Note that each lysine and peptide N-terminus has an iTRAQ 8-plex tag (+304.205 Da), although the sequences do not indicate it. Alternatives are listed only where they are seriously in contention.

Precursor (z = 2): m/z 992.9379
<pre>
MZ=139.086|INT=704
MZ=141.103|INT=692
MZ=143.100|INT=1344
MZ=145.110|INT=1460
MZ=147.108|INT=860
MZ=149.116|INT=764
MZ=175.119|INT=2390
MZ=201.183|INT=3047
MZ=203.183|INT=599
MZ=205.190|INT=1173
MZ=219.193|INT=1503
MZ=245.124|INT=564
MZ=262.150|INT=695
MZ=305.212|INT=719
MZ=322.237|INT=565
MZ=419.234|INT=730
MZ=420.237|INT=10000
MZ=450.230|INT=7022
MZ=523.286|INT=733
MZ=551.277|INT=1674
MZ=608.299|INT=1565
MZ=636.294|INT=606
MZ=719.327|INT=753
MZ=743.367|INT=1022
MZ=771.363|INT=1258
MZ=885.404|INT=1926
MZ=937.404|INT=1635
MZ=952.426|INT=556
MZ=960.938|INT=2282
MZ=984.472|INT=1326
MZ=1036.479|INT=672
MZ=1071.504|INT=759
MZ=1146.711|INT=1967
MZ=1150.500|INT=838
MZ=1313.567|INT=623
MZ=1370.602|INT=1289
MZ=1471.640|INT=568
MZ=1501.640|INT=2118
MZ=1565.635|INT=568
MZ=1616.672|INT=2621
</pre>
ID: DMGYNVSMM(ox)ADSTSR (weak); else DMGYNVSM(ox)MADSTSR (weak)
The doubt is over which residue is modified.
Neutral mass: 1983.861 Da
Peak labels under the best match:
  420.237 b1
  450.230 y4
  175.119 y1
  960.938 parent-CH4SO^2+
  1501.640 y14-CH4SO
  885.404 b5
  551.277 b2
  937.404 y9-CH4SO
  608.299 b3
  984.472 b6
  1370.602 y13-CH4SO
  771.363 b4
  743.367 a4
  1071.504 b7
  719.327 y7-CH4SO
  523.286 a2
  305.212 whole tag
  262.150 y2
  1313.567 y12-CH4SO
  636.294 y6
  1471.640 b11-CH4SO
  1565.635 y14
  245.124 y2-NH3

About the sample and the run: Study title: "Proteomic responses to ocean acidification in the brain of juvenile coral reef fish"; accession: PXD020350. Source species: Acanthochromis polyacanthus. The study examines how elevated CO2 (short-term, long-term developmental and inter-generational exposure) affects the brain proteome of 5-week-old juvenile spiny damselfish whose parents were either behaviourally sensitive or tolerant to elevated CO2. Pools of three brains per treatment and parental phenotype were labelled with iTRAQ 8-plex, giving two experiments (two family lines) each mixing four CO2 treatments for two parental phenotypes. Conditions of this sample: material: whole brain; time: juvenile, 5 weeks old; extract: protein, tryptic peptides, SCX fractionated; mixed channels: control and elevated CO2 (short-term, long-term, inter-generational) for sensitive and tolerant parental phenotypes. For digestion, trypsin was used. The measurements were made on Q Exactive HF.